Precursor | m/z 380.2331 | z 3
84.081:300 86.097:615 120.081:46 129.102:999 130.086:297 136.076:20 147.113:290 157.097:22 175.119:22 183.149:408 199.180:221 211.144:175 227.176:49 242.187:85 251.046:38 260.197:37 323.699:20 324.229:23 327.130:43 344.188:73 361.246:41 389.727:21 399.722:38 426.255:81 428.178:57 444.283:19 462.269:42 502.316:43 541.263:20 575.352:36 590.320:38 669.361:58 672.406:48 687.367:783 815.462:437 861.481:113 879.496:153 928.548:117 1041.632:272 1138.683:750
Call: PLIKPNDTIK (99%)
Molecular formula: C52H91N13O15 | Calculated monoisotopic mass: 1137.6758 Da | Bonds covered: 8 of 9
Interpreted peaks: imm K-NH3 84.081; imm L/I 86.097; y1-H2O 129.102; y1-NH3 130.086; y1 147.113; a2 183.149; int. LI-CO 199.180; b2 211.144; int. LI 227.176; y2-H2O 242.187; y2 260.197; b6-NH3²⁺ 323.699; b3 324.229; int. PND 327.130; y6²⁺ 344.188; y3 361.246; b7²⁺ 389.727; y7-NH3²⁺ 399.722; int. PNDT 428.178; int. PNDTI 541.263; y5 590.320; y6-H2O 669.361; y6 687.367; y7 815.462; b8-H2O 861.481; b8 879.496; y8 928.548; y9 1041.632; precursor 1138.683

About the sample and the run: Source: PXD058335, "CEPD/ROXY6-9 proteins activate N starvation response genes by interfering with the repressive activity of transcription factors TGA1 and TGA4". Sampled organism(s): Arabidopsis thaliana. Conditions of this sample: strain: Col-0; material: root; treatment: biotin 150 µM, 1 h; extract: streptavidin pull-down of biotinylated proteins. Proteolysis was carried out with trypsin. Data acquired on Q Exactive HF. Processing: isotope clusters collapsed and converted to charge 1; other peaks left as measured.